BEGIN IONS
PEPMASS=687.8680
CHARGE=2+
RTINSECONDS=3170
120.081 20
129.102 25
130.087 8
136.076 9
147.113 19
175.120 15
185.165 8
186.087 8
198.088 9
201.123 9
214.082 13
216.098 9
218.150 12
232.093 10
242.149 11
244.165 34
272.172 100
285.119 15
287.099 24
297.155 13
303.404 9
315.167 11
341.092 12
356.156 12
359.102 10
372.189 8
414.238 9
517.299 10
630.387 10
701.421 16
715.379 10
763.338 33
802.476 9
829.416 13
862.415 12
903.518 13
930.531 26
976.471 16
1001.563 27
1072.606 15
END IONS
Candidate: SGSAAATQAIADIAK - 0.99
Mods: none
Molecular formula: C57H99N17O22
Intensity explained: 42%
Bonds covered: 9 of 14
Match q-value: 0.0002
Measured neutral mass: 1373.721 Da
Residues the ladder does not order: S1-S3, T7-Q8, A11-I13
Peaks accounted for: 129.10 -> y1-H2O, 130.09 -> y1-NH3, 147.11 -> y1, 198.09 -> internal-GSA-H2O, 201.12 -> y2-NH3, 214.08 -> b3-H2O, 216.10 -> internal-GSA, 218.15 -> y2, 232.09 -> b3, 285.12 -> b4-H2O, 315.17 -> internal-AAAT, 356.16 -> b5-H2O, 372.19 -> internal-AATQ, 414.24 -> internal-TQAI, 517.30 -> y5, 630.39 -> y6, 701.42 -> y7, 930.53 -> y9, 1001.56 -> y10, 1072.61 -> y11

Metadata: The material is from Stylophora pistillata. The study asks how two pocilloporid corals, Stylophora pistillata and Pocillopora damicornis, adjust their proteomes to ocean acidification. Colonies were kept for about two months in seawater at control (~480 ppm), moderate (~940 ppm) or high (~2800 ppm) pCO2, and whole-body tissue was analysed by label-free quantitative proteomics with three or more replicates per species and treatment. Sample details: material: whole body tissue; treatment: seawater pCO2 ~480 ppm (control); time: 62 days; medium: seawater at 28 C; method: Q Exactive HF, label-free. The enzyme used for digestion was trypsin. Precursor fragmentation: HCD.